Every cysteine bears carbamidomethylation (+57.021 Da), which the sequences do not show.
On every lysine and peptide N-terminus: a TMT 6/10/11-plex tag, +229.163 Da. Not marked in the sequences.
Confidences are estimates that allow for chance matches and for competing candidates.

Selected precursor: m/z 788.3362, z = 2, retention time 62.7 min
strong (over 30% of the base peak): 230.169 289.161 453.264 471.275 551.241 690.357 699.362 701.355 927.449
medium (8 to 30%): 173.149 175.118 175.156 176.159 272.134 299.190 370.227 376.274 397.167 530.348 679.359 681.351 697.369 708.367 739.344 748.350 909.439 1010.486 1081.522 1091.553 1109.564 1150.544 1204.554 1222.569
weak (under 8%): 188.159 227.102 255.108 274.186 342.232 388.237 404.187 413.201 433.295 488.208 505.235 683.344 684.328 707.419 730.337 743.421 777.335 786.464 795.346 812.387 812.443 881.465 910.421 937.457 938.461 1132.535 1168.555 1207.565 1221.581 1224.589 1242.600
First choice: S[Phospho]AT[Phospho]PEPVTDNR [almost certain, 99%]
Molecular formula: C56[13C]4H101N16[15N]O28P2
Precursor error: -0.2 ppm
Intensity explained: 48%
Source protein: Regulation of nuclear pre-mRNA domain-containing protein 2 (RPRD2, Q5VT52)
Species: Homo sapiens
Observed mass: 1574.658 Da
Interpreted peaks:
- 175.12: y1
- 227.10: int PE
- 230.17: intact tag
- 272.13: y2-NH3
- 289.16: y2
- 370.23: b2-H3PO4
- 397.17: b1
- 404.19: y3
- 413.20: int PVTD
- 488.21: y4-NH3
- 505.24: y4
- 551.24: b3-H3PO4
- 683.34: y6-H2O
- 684.33: y6-NH3
- 701.36: y6
- 739.34: prec-H3PO4++
- 777.34: b5-H3PO4
- 812.39: y7-H2O
- 909.44: y8-H2O
- 910.42: y8-NH3
- 927.45: y8
- 1010.49: y9-H3PO4
- 1081.52: y10-H3PO4

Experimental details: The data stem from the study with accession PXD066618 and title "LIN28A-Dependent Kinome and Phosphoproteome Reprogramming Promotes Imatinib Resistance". Species of origin: Homo sapiens. The sample: material: cells; medium: IMDM with GlutaMAX and 10% fetal bovine serum; extract: pSer/pThr phosphopeptides (Ti4+-IMAC). Enzyme used for proteolysis: trypsin. Instrument and fragmentation method: Q Exactive Plus, HCD.